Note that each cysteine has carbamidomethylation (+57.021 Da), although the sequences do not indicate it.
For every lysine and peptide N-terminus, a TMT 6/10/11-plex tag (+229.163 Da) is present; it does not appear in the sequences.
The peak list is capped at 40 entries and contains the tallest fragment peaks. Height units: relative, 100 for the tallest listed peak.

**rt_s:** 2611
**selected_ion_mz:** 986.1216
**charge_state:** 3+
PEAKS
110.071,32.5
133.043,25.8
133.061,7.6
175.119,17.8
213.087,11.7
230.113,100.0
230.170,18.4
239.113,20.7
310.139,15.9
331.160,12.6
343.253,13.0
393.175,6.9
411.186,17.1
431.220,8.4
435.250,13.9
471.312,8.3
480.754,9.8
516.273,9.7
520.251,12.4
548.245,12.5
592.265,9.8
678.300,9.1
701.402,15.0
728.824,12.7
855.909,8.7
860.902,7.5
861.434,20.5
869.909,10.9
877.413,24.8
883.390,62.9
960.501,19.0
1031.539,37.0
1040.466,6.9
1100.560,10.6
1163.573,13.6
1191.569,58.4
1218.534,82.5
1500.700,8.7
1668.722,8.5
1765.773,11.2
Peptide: IQTECVACPPDTHPEDWVCAWR - 99%
PTMs: only the fixed ones
Elemental formula: C125[13C]4H191N34[15N]O39S3
Theoretical neutral mass: 2955.3305 Da
Precursor error: +4.2 ppm
Matched intensity: 88%
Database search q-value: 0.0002
Peak labels: 230.113 is QT internal; 1218.534 is y9; 883.390 is y14(2+); 1191.569 is b8; 1031.539 is b7; 110.071 is Imm-H; 133.043 is Imm-C(cam); 877.413 is y6; 239.113 is TH internal; 861.434 is b5; 960.501 is b6; 230.170 is tag ion; 175.119 is y1; 411.186 is PPDT internal; 310.139 is PPD internal; 701.402 is b4; 1163.573 is a8; 343.253 is b1; 728.824 is y11(2+); 548.245 is PPDTH internal; 213.087 is PD internal; 1765.773 is y14; 869.909 is b13(2+); 592.265 is y4; 678.300 is y10(2+); 1500.700 is b11; 1668.722 is y13; 471.312 is b2; 860.902 is b13-18(2+); 1040.466 is b16(2+)

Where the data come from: The sample comes from Oceanidesulfovibrio marinus. Sample conditions: run type: fraction series; strain: CS1; material: cells. Cleavage enzyme: trypsin. For these measurements the instrument was Q Exactive Plus and fragmentation was done by HCD.